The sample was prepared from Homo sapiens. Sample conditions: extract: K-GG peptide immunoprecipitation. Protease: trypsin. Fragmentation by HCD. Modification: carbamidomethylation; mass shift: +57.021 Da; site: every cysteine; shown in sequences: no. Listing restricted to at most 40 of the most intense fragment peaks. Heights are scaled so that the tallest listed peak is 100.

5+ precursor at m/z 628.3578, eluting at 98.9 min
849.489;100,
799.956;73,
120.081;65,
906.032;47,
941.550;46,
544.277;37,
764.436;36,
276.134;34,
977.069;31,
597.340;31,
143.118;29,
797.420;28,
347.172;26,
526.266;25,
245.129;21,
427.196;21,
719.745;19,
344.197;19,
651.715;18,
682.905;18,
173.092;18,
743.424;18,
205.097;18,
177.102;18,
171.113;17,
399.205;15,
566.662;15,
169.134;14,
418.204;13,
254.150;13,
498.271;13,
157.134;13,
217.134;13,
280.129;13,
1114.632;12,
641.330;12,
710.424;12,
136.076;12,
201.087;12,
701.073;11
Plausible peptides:
1) EAPFVPVGIAGFAAIVAYGLYKLKSRGNTK (good, 90%)
Modified residues: none
Explained intensity: 91%
Protein match: HIG1 domain family member 1A, mitochondrial (HIGD1A, Q9Y241)
Fragment assignments:
682.905	y12++
764.436	y13++ +Y
799.956	y14++ +A
849.489	y15++ +V
566.662	y15+++
906.032	y16++ +I
941.550	y17++ +A
977.069	y18++ +A
651.715	y18+++
719.745	y20+++ +GF
1114.632	y21++ +A
743.424	y21+++
201.087	b2 +EA
544.277	b5 +PFV
641.330	b6 +P
797.420	b8 +VG
344.197	y3-H2O
280.129	b3-H2O
427.196	b4-H2O
526.266	b5-H2O
173.092	a2
143.118	int. GI-CO
171.113	int. GI
177.102	int. GF-CO
205.097	int. GF
217.134	int. PF-CO
245.129	int. PF
254.150	int. PVG
276.134	int. AGF
347.172	int. AGFA
597.340	int. PFVPVG
120.081	imm(F)
136.076	imm(Y)